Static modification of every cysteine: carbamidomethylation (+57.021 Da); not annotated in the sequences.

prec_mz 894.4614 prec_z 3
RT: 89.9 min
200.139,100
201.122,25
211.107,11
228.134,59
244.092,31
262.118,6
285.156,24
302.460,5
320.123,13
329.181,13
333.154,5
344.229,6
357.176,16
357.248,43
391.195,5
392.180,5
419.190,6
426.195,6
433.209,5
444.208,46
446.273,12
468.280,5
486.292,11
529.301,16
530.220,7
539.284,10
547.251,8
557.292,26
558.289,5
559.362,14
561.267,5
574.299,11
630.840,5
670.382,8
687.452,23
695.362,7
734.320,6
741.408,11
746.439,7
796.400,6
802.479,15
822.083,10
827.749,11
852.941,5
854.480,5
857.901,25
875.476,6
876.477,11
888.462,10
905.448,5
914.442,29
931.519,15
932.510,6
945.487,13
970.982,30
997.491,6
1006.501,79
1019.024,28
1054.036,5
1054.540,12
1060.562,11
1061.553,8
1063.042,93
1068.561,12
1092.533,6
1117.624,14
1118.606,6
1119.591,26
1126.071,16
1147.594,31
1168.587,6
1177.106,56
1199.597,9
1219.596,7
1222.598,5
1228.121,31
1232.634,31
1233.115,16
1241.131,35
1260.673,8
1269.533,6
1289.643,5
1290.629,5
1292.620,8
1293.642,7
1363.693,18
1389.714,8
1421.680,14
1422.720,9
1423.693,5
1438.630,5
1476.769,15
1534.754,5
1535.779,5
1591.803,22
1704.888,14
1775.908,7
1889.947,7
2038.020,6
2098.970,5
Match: SLQDIIAILGMDELSEEDKLTVAR + a sodium ion in place of a proton (+21.982 Da) (site open)
How sure: probable, 90%
Taxon: Nasonia vitripennis
Neutral mass: 2680.362 Da
Peak labels:
446.273	y4+
559.362	y5+
687.452	y6+
344.229	y6++
802.479	y7+
931.519	y8+
1060.562	y9+
1147.594	y10+
574.299	y10++
1260.673	y11+
630.840	y11++
1389.714	y12+
695.362	y12++
857.901	y15++
914.442	y16++
970.982	y17++
1006.501	y18++
1063.042	y19++
1119.591	y20++
1177.106	y21++
1241.131	y22++
827.749	y22+++
201.122	b2+
329.181	b3+
444.208	b4+
557.292	b5+
670.382	b6+
741.408	b7+
1421.680	b13+
1534.754	b14+
905.448	y16-H2O++
997.491	y18-H2O++
1054.036	y19-H2O++
1054.540	y19-NH3++
1168.587	y21-NH3++
1232.634	y22-NH3++
426.195	b4-H2O+
539.284	b5-H2O+
529.301	a5+
888.462	precursor-H2O+++
244.092	int QD
357.176	int LQD

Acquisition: Source organism: Nasonia vitripennis. Digestion: trypsin. The peptides were measured on Q Exactive HF.